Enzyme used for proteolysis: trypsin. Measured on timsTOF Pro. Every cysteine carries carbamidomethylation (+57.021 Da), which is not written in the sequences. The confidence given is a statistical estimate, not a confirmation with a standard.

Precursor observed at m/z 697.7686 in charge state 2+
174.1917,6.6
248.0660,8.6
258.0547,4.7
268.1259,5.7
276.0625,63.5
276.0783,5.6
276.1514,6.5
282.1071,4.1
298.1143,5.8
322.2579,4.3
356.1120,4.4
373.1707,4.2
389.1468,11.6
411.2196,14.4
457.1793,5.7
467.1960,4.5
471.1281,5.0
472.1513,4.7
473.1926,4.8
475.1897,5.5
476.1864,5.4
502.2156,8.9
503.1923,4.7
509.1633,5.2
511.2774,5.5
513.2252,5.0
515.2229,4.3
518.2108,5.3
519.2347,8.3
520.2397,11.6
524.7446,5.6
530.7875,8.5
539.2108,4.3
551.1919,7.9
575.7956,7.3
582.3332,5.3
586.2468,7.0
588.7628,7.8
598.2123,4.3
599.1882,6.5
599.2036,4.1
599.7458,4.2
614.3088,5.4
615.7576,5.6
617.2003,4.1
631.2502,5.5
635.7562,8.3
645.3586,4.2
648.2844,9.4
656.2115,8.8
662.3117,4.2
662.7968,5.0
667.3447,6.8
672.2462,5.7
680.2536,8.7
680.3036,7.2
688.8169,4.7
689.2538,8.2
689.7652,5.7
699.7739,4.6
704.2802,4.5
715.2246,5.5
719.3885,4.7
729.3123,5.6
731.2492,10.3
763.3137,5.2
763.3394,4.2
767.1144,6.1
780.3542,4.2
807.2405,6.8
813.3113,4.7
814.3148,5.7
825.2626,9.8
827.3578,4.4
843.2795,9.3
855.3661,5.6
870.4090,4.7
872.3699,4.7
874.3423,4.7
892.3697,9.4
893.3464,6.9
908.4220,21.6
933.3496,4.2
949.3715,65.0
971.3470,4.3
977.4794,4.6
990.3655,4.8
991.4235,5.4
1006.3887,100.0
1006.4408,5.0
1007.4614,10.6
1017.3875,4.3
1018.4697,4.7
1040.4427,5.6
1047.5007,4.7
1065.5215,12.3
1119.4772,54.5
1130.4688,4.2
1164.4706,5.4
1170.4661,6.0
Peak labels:
276.15 y2 +EK
519.23 y4 +QD
648.28 y5 +E
763.31 y6 +D
892.37 y7 +E
949.37 y8 +G
475.19 y8++
1006.39 y9 +G
1119.48 y10 +L
276.06 b2 +DC
389.15 b3 +L
503.19 b5 +GG
373.17 y3-H2O
502.22 y4-NH3
631.25 y5-NH3
874.34 y7-H2O
258.05 b2-H2O
248.07 a2
689.25 precursor-NH3++
Proposed peptide: DCLGGEDEQDEK
Certainty: secure
Modified residues: only the fixed ones
Formula: C53H83N15O27S
Calculated mass: 1393.5304 Da
Error: -5.5 ppm
Share of listed intensity explained: 44%
Cleavages seen: 8 of 11
Measured neutral mass: 1393.523 Da
Stretches of unproven order: D1-C2, Q9-D10, E11-K12